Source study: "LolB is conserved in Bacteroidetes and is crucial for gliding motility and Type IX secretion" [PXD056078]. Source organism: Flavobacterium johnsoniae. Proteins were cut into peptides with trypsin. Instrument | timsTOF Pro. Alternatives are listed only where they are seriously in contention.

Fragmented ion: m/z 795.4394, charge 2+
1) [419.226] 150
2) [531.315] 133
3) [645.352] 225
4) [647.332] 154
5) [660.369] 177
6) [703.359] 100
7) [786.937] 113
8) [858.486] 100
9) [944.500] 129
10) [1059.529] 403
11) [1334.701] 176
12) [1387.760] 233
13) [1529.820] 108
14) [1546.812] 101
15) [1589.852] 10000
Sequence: TTVTKDGLNLQGTNK
ID confidence: very likely, 90%
Close rivals: none
Chemical formula: C66H116N20O25 | Calculated mass: 1588.8420 Da | Share of listed intensity explained: 88% | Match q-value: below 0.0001 | Protein match: YceI-like domain-containing protein (SAMN05444388_101123, A0A1M5FVS6) | Protein positions: 141-155 | Species: Flavobacterium johnsoniae | Order taken from the database: V3-K5, D6-G7, L8-N9, L10-Q11, G12-K15
Peak annotations: 419.226: y4; 531.315: b5; 660.369: y6; 703.359: b7; 1387.760: y13; 1589.852: prec